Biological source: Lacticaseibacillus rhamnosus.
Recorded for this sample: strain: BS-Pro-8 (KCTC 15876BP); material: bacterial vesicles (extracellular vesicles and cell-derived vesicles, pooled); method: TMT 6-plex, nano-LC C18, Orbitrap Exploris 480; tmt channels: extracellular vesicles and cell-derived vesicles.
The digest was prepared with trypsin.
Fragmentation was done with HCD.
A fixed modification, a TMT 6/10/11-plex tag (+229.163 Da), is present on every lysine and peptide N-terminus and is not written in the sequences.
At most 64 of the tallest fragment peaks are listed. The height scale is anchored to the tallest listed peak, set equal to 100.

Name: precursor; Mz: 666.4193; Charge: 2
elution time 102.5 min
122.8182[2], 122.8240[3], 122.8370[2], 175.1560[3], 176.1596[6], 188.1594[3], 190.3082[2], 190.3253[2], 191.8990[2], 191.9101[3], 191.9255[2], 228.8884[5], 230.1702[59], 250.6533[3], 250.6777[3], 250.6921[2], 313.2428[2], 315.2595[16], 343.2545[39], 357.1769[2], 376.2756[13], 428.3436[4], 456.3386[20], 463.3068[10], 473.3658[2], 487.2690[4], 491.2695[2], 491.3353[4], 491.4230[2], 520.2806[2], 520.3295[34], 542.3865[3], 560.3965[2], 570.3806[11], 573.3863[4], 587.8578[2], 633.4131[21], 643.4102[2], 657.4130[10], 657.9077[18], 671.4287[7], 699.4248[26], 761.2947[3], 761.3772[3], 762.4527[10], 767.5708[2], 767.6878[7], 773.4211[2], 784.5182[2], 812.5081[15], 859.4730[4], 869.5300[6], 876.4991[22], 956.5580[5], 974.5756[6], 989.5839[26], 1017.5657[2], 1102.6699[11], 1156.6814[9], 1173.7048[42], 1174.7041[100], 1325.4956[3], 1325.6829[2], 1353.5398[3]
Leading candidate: LLNEIGSK
Confidence in the match: 99%
Modifications: only the fixed ones; Error: +1.1 ppm; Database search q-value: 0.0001; Species: Lacticaseibacillus rhamnosus; Precursor neutral mass: 1330.824 Da; Stretches of unproven order: none
Peak assignments:
y1 376.2756
y2 463.3068
y3 520.3295
y4 633.4131
y5 762.4527
y6 876.4991
y7 989.5839
b1 343.2545
b2 456.3386
b3 570.3806
b4 699.4248
b5 812.5081
b6 869.5300
b7 956.5580
y6-NH3 859.4730
a1 315.2595
a2 428.3436
a3 542.3865
a4 671.4287
a5 784.5182
parent-H2O++ 657.4130
parent-NH3++ 657.9077
internal-LNE 357.1769
intact tag 230.1702